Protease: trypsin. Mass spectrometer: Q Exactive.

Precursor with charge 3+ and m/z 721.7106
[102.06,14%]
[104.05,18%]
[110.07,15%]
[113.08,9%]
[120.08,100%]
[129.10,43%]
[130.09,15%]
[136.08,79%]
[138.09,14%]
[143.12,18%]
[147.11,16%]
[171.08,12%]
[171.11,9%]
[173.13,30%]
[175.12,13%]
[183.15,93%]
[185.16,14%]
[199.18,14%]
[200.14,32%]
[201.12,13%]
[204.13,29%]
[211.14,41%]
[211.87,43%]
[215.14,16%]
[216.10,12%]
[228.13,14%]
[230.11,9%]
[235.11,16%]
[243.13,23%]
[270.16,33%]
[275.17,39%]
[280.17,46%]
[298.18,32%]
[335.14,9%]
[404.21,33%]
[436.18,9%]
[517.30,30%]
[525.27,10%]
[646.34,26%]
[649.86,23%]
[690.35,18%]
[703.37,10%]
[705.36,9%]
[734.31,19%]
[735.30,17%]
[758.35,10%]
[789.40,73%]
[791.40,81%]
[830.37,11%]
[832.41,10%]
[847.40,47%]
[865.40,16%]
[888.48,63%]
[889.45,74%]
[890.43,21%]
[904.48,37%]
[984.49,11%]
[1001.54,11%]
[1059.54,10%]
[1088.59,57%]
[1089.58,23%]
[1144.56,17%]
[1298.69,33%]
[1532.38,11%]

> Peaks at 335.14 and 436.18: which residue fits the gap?
A residue mass of 101.05, that of threonine (T), matches the observed gap of 101.04.

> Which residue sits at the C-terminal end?
K, lysine.

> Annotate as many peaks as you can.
[(147.11, "y1 +K"), (204.13, "y2 +G"), (275.17, "y3 +A"), (138.09, "y3 2+"), (404.21, "y4 +E"), (517.30, "y5 +L"), (646.34, "y6 +E"), (789.40, "y7 +E[Methyl]"), (888.48, "y8 +V"), (1001.54, "y9 +L"), (1088.59, "y10 +S"), (649.86, "y12 2+ +PI"), (335.14, "b3 +YGN"), (436.18, "b4 +T"), (865.40, "b9"), (129.10, "y1-H2O"), (130.09, "y1-NH3"), (734.31, "b8-H2O"), (735.30, "b8-NH3"), (847.40, "b9-H2O"), (1144.56, "b12-H2O"), (230.11, "internal SAA"), (280.17, "internal SIP-H2O"), (298.18, "internal SIP"), (102.06, "imm(E)"), (136.08, "imm(Y)")]

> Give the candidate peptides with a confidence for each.
YGNTSAASIPISLVE[Methyl]ELEAGK
Reliability: highly likely